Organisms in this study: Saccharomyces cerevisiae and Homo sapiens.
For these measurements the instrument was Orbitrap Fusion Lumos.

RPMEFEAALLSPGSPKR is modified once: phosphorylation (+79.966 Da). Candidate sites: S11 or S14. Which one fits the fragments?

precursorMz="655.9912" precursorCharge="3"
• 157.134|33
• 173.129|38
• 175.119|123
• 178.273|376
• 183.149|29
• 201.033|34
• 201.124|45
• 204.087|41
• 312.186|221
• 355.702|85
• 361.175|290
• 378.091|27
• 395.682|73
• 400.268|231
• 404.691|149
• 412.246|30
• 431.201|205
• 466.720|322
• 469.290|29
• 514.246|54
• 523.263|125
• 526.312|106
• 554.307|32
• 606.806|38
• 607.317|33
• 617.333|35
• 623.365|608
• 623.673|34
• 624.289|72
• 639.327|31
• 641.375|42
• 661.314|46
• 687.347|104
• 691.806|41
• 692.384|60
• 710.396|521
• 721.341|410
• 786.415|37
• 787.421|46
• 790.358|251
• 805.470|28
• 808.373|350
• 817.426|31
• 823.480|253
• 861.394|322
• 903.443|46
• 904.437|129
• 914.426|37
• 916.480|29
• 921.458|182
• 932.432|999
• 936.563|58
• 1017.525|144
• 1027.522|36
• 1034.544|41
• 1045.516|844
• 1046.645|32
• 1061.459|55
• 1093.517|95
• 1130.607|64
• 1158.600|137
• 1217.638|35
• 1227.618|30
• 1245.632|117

The answer is S14, corresponding to RPMEFEAALLSPGS[Phospho]PKR. y6++ at 361.175, y6+ at 721.341 and b11+ at 1245.632 can be explained by S14 but not by S11.

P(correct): 99%
Peak identities: 175.12 y1+ +R; 400.27 y3+ +PK; 624.29 y5+ +GS[Phospho]; 721.34 y6+ +P; 361.18 y6++; 808.37 y7+ +S; 404.69 y7++; 921.46 y8+ +L; 1034.54 y9+ +L; 514.25 b4+; 661.31 b5+ +F; 790.36 b6+ +E; 395.68 b6++; 861.39 b7+ +A; 431.20 b7++; 932.43 b8+ +A; 466.72 b8++; 1045.52 b9+ +L; 523.26 b9++; 1158.60 b10+ +L; 1245.63 b11+ +S; 469.29 y4-H3PO4+; 526.31 y5-H3PO4+; 623.37 y6-H3PO4+; 312.19 y6-H3PO4++; 710.40 y7-H3PO4+; 355.70 y7-H3PO4++; 823.48 y8-H3PO4+; 903.44 y8-H2O+; 904.44 y8-NH3+; 412.25 y8-H3PO4++; 936.56 y9-H3PO4+; 1017.53 y9-NH3+; 914.43 b8-H2O+; 1227.62 b11-H2O+; 1130.61 a10+; 1217.64 a11+; 173.13 LS-CO internal; 201.12 LS internal